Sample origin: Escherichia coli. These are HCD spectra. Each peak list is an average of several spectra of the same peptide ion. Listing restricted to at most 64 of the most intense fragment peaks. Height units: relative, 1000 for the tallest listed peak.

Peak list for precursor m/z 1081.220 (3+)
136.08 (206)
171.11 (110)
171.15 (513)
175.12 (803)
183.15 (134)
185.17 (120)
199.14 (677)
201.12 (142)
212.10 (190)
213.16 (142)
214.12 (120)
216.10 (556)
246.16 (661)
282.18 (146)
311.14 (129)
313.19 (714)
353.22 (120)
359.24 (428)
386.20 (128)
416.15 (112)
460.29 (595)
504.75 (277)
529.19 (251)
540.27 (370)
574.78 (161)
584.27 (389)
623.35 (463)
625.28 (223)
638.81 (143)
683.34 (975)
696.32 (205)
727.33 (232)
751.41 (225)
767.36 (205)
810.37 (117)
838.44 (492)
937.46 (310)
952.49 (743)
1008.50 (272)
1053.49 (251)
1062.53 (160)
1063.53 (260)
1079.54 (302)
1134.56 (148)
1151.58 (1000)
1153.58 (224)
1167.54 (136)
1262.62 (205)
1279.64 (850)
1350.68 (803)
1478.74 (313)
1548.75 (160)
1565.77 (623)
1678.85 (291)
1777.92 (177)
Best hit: VVNPSDDPIAASQAVVLSQAQAQNSQYTLAR (very high)
Modifications: none
Calculated monoisotopic mass: 3240.6375 Da
Matched intensity: 77%
From protein: Flagellar hook-associated protein 3 (flgL, P29744)
Protein positions: 36-66
Taxon: Escherichia coli
Residues whose order the peaks leave open: P4-D7, P8-I9, S12-V15, A22-Q23
Assignments: {"y10": 1151.58, "y11": 1279.64, "y1": 175.12, "y12": 1350.68, "y8": 952.49, "b3": 313.19, "b2": 199.14, "y2": 246.16, "y14": 1565.77, "y4": 460.29, "int(SQ)": 216.10, "a2": 171.15, "y7": 838.44, "y5": 623.35, "y3": 359.24, "y13": 1478.74, "b9": 937.46, "b11": 1079.54, "y15": 1678.85, "b10": 1008.50, "y9-NH3": 1063.53, "b7": 727.33, "y6": 751.41, "int(PSDDPI)": 625.28, "imm. Y": 136.08, "y11-NH3": 1262.62, "int(NP)": 212.10, "y16": 1777.92, "y14-NH3": 1548.75, "y10-NH3": 1134.56, "int(PIA)": 282.18, "int(VL)": 213.16, "int(LS)": 201.12, "int(SQAV)": 386.20, "int(VL-CO)": 185.17, "int(VN)": 214.12, "int(PIAA)": 353.22, "int(AV)": 171.11}